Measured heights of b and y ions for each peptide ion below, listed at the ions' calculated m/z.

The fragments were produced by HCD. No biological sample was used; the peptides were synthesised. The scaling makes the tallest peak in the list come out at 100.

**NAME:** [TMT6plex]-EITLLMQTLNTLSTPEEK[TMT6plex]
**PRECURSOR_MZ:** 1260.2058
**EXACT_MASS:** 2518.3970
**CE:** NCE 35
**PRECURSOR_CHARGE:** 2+
# mz	I(rel)	label
359.213	26	b(1)
376.276	24	y(1)
472.297	20	b(2)
505.318	13	y(2)
573.345	34	b(3)
686.429	53	b(4)
731.414	100	y(4)
799.513	65	b(5)
832.461	18	y(5)
919.493	35	y(6)
930.553	27	b(6)
1032.578	14	y(7)
1058.612	25	b(7)
1133.625	14	y(8)
1159.659	20	b(8)
1247.668	19	y(9)
1272.744	7	b(9)
1360.752	14	y(10)
1386.786	10	b(10)
1461.800	18	y(11)
1487.834	6	b(11)
1589.858	11	y(12)
1600.918	5	b(12)
1720.899	14	y(13)
END

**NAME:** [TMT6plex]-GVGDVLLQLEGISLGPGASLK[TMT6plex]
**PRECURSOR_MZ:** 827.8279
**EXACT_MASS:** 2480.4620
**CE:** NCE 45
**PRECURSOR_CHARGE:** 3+
# mz	I(rel)	label
287.192	5	b(1)
376.276	36	y(1)
386.260	7	b(2)
401.255	2	y(6)++
443.282	4	b(3)
489.360	15	y(2)
558.308	91	b(4)
576.392	24	y(3)
647.429	8	y(4)
657.377	83	b(5)
704.450	13	y(5)
770.461	100	b(6)
801.503	19	y(6)
858.525	20	y(7)
883.545	33	b(7)
971.609	3	y(8)
1011.604	20	b(8)
1058.641	3	y(9)
1124.688	2	b(9)
1253.730	1	b(10)
1310.752	2	b(11)
END

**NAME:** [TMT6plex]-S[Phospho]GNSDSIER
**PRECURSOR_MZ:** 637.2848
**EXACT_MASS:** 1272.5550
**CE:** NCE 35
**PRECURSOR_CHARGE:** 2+
# mz	I(rel)	label
175.119	80	y(1)
304.162	7	y(2)
397.169	22	b(1)
417.246	3	y(3)
454.190	3	b(2)
504.278	100	y(4)
568.233	6	b(3)
619.305	10	y(5)
706.337	7	y(6)
770.292	27	b(5)
820.380	6	y(7)
857.324	7	b(6)
877.401	27	y(8)
1099.451	8	b(8)
END

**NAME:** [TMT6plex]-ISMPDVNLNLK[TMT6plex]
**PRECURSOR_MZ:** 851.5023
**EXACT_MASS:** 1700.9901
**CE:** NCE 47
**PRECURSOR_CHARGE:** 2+
# mz	I(rel)	label
343.254	76	b(1)
376.276	37	y(1)
430.286	100	b(2)
489.360	15	y(2)
561.327	26	b(3)
603.403	13	y(3)
716.487	5	y(4)
773.406	33	b(5)
830.530	3	y(5)
872.475	5	b(6)
929.598	2	y(6)
986.518	5	b(7)
1141.678	2	y(8)
END

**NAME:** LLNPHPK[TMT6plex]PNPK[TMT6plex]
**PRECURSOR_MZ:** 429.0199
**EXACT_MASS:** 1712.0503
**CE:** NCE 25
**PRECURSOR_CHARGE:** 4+
# mz	I(rel)	label
227.175	14	b(2)
237.168	4	y(2)++
341.218	2	b(3)
342.716	8	y(4)++
376.276	4	y(1)
380.250	7	y(6)+++
425.936	100	y(7)+++
458.287	51	y(8)+++
473.328	16	y(2)
496.301	61	y(9)+++
515.324	5	b(7)++
521.345	6	y(5)++
533.996	67	y(10)+++
569.871	62	y(6)++
575.330	1	b(5)
587.371	1	y(3)
620.872	2	b(9)++
638.401	7	y(7)++
684.424	16	y(4)
686.927	4	y(8)++
END

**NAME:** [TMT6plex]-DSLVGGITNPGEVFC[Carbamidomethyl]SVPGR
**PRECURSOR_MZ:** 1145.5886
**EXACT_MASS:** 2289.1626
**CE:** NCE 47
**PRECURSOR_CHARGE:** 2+
# mz	I(rel)	label
175.119	26	y(1)
232.140	2	y(2)
329.193	36	y(3)
345.197	72	b(1)
428.262	7	y(4)
432.229	100	b(2)
515.294	11	y(5)
545.313	48	b(3)
644.382	19	b(4)
675.324	3	y(6)
701.403	19	b(5)
758.425	28	b(6)
822.393	3	y(7)
871.509	7	b(7)
921.461	4	y(8)
972.556	3	b(8)
1086.599	5	b(9)
1204.578	4	y(11)
END